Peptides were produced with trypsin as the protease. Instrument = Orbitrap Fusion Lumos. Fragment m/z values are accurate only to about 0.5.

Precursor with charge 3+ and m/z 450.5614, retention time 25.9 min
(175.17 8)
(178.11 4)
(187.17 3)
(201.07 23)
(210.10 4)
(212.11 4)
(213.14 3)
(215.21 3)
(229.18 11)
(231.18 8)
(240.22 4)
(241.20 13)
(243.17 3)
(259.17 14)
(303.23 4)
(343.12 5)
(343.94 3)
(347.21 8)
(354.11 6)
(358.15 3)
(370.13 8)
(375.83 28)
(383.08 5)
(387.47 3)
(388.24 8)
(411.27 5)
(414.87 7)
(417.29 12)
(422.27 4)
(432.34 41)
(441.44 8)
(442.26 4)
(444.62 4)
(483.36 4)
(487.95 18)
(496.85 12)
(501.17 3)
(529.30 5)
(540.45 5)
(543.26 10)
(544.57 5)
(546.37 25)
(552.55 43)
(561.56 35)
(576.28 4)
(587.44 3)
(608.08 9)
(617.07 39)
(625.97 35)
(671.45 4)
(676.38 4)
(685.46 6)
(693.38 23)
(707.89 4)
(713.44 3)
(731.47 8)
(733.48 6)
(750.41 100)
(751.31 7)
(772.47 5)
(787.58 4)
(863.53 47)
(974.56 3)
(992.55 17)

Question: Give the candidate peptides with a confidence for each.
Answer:
#1 VEEELGFENKR | 99%

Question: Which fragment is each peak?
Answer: 175.17 (y1); 201.07 (a2); 229.18 (b2); 303.23 (y2); 347.21 (y5^2+); 358.15 (b3); 375.83 (y6^2+); 417.29 (y3); 432.34 (y7^2+); 487.95 (y8-H2O^2+); 496.85 (y8^2+); 529.30 (y4-NH3); 546.37 (y4); 552.55 (y9-H2O^2+); 561.56 (y9^2+); 617.07 (y10-H2O^2+); 625.97 (y10^2+); 676.38 (y5-NH3); 693.38 (y5); 750.41 (y6); 751.31 (y6 isotope); 863.53 (y7); 974.56 (y8-H2O); 992.55 (y8)

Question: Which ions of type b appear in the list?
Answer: b2 and b3.